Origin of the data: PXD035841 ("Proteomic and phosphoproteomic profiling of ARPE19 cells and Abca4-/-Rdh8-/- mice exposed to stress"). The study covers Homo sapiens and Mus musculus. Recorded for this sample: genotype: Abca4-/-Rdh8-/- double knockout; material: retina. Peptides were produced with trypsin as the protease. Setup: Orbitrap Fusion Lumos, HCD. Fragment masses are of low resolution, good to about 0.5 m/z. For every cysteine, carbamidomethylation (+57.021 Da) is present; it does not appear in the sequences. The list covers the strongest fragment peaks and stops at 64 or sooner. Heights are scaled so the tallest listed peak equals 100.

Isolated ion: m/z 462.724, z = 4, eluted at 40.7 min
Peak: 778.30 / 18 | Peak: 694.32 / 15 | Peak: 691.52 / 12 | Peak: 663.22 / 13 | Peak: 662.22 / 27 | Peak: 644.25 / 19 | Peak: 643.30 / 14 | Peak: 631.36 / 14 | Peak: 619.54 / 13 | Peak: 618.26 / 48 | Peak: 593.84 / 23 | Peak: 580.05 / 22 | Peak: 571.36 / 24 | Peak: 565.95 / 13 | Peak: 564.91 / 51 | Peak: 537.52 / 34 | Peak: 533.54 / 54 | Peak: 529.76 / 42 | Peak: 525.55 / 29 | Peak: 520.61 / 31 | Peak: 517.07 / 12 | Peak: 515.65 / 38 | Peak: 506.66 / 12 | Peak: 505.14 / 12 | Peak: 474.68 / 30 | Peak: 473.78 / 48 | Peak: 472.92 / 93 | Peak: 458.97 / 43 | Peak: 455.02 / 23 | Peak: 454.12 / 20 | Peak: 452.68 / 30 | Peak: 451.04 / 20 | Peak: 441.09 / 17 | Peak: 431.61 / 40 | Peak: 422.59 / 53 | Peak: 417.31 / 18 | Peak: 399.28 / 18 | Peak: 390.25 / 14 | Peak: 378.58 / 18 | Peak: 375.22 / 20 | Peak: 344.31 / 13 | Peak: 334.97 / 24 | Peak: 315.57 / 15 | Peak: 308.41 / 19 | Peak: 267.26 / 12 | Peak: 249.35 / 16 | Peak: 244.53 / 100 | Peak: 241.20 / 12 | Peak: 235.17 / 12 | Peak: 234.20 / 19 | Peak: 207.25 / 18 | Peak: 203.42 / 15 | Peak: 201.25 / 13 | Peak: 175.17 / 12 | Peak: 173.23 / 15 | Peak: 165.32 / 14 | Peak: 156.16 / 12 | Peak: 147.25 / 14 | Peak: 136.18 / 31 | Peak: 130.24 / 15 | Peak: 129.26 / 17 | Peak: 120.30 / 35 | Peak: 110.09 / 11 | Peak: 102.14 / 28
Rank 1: KLM[+15.9949]HMADTIEEGTMPK (prob. 0.50); alternatively KLMHM[+15.9949]ADTIEEGTMPK (prob. 0.45)
The fragments leave the site open.
Precursor neutral mass: 1846.867 Da
Ion assignments (first sequence): immonium H (110.09), y1-H2O (129.26), y1 (147.25), y2 (244.53), y3 (375.22), b7^2+ (422.59), b8^2+ (472.92), b9-H2O^2+ (520.61), b9^2+ (529.76), y5 (533.54), y12^2+ (662.22)